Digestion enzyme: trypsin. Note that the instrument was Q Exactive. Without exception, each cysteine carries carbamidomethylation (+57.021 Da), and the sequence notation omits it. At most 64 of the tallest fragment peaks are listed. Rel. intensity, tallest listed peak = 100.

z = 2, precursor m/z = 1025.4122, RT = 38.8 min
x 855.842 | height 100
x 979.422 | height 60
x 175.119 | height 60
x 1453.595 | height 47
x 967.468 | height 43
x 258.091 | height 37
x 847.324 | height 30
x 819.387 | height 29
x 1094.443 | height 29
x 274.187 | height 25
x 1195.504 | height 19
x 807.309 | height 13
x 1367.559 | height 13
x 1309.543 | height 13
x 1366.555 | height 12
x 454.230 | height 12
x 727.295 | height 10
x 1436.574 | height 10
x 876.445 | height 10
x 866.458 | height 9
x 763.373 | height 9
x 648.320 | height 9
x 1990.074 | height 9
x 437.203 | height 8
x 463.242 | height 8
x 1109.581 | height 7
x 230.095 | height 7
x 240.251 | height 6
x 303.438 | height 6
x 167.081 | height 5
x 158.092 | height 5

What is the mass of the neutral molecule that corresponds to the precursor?
Evaluating 2 × (m/z − 1.00728) gives 2048.810 Da.

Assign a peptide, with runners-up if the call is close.
1) (pyro)-QLDPCSGNTDCGNGQCKR, probability 99%

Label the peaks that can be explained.
y15^2 (855.842) | y8 (979.422) | y1 (175.119) | y13 (1453.595) | internal PC (258.091) | y15-NH3^2 (847.324) | y7 (819.387) | y9 (1094.443) | y10 (1195.504) | y14^2 (807.309) | y12 13C (1367.559) | y11 (1309.543) | y12 (1366.555) | y13^2 (727.295) | y13-NH3 (1436.574) | y5 (648.320) | b4 (437.203) | y3 (463.242) | internal PC-CO (230.095) | y1-NH3 (158.092)

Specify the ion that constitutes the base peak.
That peak, m/z 855.842, is y15^2: the last 15 residues (PCSGNTDCGNGQCKR), charge 2+.

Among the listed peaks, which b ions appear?
b4.